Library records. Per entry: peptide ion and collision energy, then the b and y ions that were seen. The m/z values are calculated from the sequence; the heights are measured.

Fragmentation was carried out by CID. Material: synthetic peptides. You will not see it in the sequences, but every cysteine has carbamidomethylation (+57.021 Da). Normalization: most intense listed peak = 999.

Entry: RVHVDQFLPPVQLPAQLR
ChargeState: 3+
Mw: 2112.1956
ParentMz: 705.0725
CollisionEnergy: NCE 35
x = 244.153 height = 8 annotation = y4++ | x = 256.177 height = 2 annotation = b2 | x = 288.203 height = 12 annotation = y2 | x = 292.679 height = 13 annotation = y5++ | x = 304.169 height = 15 annotation = b5++ | x = 349.221 height = 4 annotation = y6++ | x = 368.198 height = 41 annotation = b6++ | x = 393.236 height = 19 annotation = b3 |
x = 413.251 height = 16 annotation = y7++ | x = 416.262 height = 16 annotation = y3 | x = 441.733 height = 166 annotation = b7++ | x = 487.299 height = 17 annotation = y4 | x = 492.304 height = 19 annotation = b4 | x = 498.275 height = 189 annotation = b8++ | x = 511.311 height = 12 annotation = y9++ | x = 546.801 height = 93 annotation = b9++ |
x = 559.838 height = 999 annotation = y10++ | x = 584.352 height = 157 annotation = y5 | x = 595.327 height = 24 annotation = b10++ | x = 607.331 height = 41 annotation = b5 | x = 616.380 height = 36 annotation = y11++ | x = 644.862 height = 44 annotation = b11++ | x = 689.914 height = 108 annotation = y12++ | x = 697.436 height = 85 annotation = y6 |
x = 708.891 height = 11 annotation = b12++ | x = 735.390 height = 25 annotation = b6 | x = 753.943 height = 9 annotation = y13++ | x = 765.433 height = 228 annotation = b13++ | x = 811.457 height = 39 annotation = y14++ | x = 825.494 height = 64 annotation = y7 | x = 849.478 height = 28 annotation = b15++ | x = 860.991 height = 20 annotation = y15++ |
x = 882.458 height = 70 annotation = b7 | x = 913.507 height = 21 annotation = b16++ | x = 924.562 height = 28 annotation = y8 | x = 929.520 height = 33 annotation = y16++ | x = 970.049 height = 69 annotation = b17++ | x = 979.055 height = 21 annotation = y17++ | x = 995.542 height = 668 annotation = b8 | x = 1021.615 height = 87 annotation = y9 |
x = 1092.595 height = 9 annotation = b9 | x = 1118.668 height = 241 annotation = y10 | x = 1189.648 height = 2 annotation = b10 | x = 1231.752 height = 10 annotation = y11 | x = 1288.716 height = 9 annotation = b11 | x = 1416.775 height = 1 annotation = b12

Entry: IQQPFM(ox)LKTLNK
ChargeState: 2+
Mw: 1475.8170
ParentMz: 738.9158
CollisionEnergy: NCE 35
x = 242.150 height = 186 annotation = b2 | x = 261.156 height = 52 annotation = y2 | x = 370.208 height = 174 annotation = b3 | x = 374.240 height = 39 annotation = y3 | x = 475.287 height = 125 annotation = y4 | x = 505.789 height = 20 annotation = y8++ | x = 552.299 height = 7 annotation = b9++ | x = 554.315 height = 26 annotation = y9++ |
x = 603.382 height = 98 annotation = y5 | x = 608.842 height = 13 annotation = b10++ | x = 614.330 height = 27 annotation = b5 | x = 618.344 height = 182 annotation = y10++ | x = 665.863 height = 31 annotation = b11++ | x = 682.374 height = 86 annotation = y11++ | x = 716.466 height = 118 annotation = y6 | x = 761.365 height = 37 annotation = b6 |
x = 863.502 height = 32 annotation = y7 | x = 874.449 height = 49 annotation = b7 | x = 1002.544 height = 66 annotation = b8 | x = 1010.570 height = 45 annotation = y8 | x = 1103.592 height = 40 annotation = b9 | x = 1107.623 height = 999 annotation = y9 | x = 1216.676 height = 83 annotation = b10 | x = 1235.682 height = 221 annotation = y10 |
x = 1330.719 height = 53 annotation = b11 | x = 1363.740 height = 1 annotation = y11

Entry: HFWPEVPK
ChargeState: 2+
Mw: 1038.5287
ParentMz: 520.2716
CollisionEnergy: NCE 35
x = 147.113 height = 4 annotation = y1 | x = 244.166 height = 335 annotation = y2 | x = 284.637 height = 11 annotation = b4++ | x = 285.135 height = 582 annotation = b2 | x = 285.168 height = 582 annotation = y5++ | x = 343.234 height = 148 annotation = y3 | x = 349.158 height = 5 annotation = b5++ | x = 378.208 height = 2 annotation = y6++ |
x = 398.692 height = 7 annotation = b6++ | x = 451.742 height = 13 annotation = y7++ | x = 471.214 height = 200 annotation = b3 | x = 472.277 height = 37 annotation = y4 | x = 569.329 height = 303 annotation = y5 | x = 697.309 height = 186 annotation = b5 | x = 755.409 height = 999 annotation = y6 | x = 796.378 height = 675 annotation = b6 |
x = 893.430 height = 10 annotation = b7 | x = 902.477 height = 416 annotation = y7

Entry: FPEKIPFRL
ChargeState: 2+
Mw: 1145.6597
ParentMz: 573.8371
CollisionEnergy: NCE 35
x = 245.128 height = 71 annotation = b2 | x = 266.666 height = 3 annotation = y4++ | x = 288.203 height = 10 annotation = y2 | x = 308.179 height = 1 annotation = b5++ | x = 323.208 height = 3 annotation = y5++ | x = 374.171 height = 114 annotation = b3 | x = 387.255 height = 37 annotation = y6++ | x = 430.239 height = 2 annotation = b7++ |
x = 435.271 height = 38 annotation = y3 | x = 451.777 height = 45 annotation = y7++ | x = 500.303 height = 654 annotation = y8++ | x = 502.266 height = 173 annotation = b4 | x = 508.290 height = 132 annotation = b8++ | x = 532.324 height = 999 annotation = y4 | x = 615.350 height = 237 annotation = b5 | x = 645.408 height = 437 annotation = y5 |
x = 712.403 height = 6 annotation = b6 | x = 773.503 height = 281 annotation = y6 | x = 859.471 height = 6 annotation = b7 | x = 902.546 height = 190 annotation = y7 | x = 999.599 height = 16 annotation = y8 | x = 1015.572 height = 3 annotation = b8

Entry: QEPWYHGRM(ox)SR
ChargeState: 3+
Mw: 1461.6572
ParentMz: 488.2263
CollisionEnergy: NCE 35
x = 175.119 height = 10 annotation = y1 | x = 205.097 height = 1 annotation = y3++ | x = 258.108 height = 92 annotation = b2 | x = 262.151 height = 7 annotation = y2 | x = 283.147 height = 5 annotation = y4++ | x = 311.658 height = 65 annotation = y5++ | x = 355.161 height = 6 annotation = b3 | x = 380.188 height = 139 annotation = y6++ |
x = 409.186 height = 11 annotation = y3 | x = 449.696 height = 9 annotation = b7++ | x = 461.719 height = 438 annotation = y7++ | x = 527.746 height = 1 annotation = b8++ | x = 541.241 height = 13 annotation = b4 | x = 554.759 height = 50 annotation = y8++ | x = 565.287 height = 6 annotation = y4 | x = 601.264 height = 5 annotation = b9++ |
x = 603.285 height = 999 annotation = y9++ | x = 622.309 height = 2 annotation = y5 | x = 644.780 height = 2 annotation = b10++ | x = 667.807 height = 48 annotation = y10++ | x = 704.304 height = 10 annotation = b5 | x = 759.368 height = 4 annotation = y6

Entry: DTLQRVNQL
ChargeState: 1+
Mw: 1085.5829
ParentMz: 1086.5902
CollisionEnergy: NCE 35
x = 330.166 height = 2 annotation = b3 | x = 374.203 height = 1 annotation = y3 | x = 458.225 height = 7 annotation = b4 | x = 473.272 height = 2 annotation = y4 | x = 614.326 height = 40 annotation = b5 | x = 629.373 height = 14 annotation = y5 | x = 713.394 height = 13 annotation = b6 | x = 757.432 height = 15 annotation = y6 |
x = 827.437 height = 32 annotation = b7 | x = 870.516 height = 26 annotation = y7 | x = 955.496 height = 63 annotation = b8 | x = 971.563 height = 999 annotation = y8

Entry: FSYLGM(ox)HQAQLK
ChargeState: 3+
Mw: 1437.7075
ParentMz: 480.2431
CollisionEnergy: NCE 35
x = 147.113 height = 3 annotation = y1 | x = 230.150 height = 1 annotation = y4++ | x = 235.108 height = 135 annotation = b2 | x = 260.197 height = 5 annotation = y2 | x = 294.179 height = 2 annotation = y5++ | x = 362.709 height = 17 annotation = y6++ | x = 388.255 height = 6 annotation = y3 | x = 398.171 height = 38 annotation = b3 |
x = 426.689 height = 6 annotation = b7++ | x = 436.226 height = 14 annotation = y7++ | x = 459.293 height = 85 annotation = y4 | x = 464.737 height = 257 annotation = y8++ | x = 511.255 height = 24 annotation = b4 | x = 521.279 height = 288 annotation = y9++ | x = 526.237 height = 2 annotation = b9++ | x = 568.277 height = 3 annotation = b5 |
x = 587.351 height = 13 annotation = y5 | x = 590.266 height = 5 annotation = b10++ | x = 602.811 height = 999 annotation = y10++ | x = 646.327 height = 555 annotation = y11++ | x = 646.808 height = 555 annotation = b11++ | x = 715.312 height = 3 annotation = b6 | x = 724.410 height = 9 annotation = y6 | x = 852.371 height = 1 annotation = b7 |
x = 871.445 height = 1 annotation = y7 | x = 928.467 height = 4 annotation = y8 | x = 1051.467 height = 1 annotation = b9 | x = 1179.525 height = 1 annotation = b10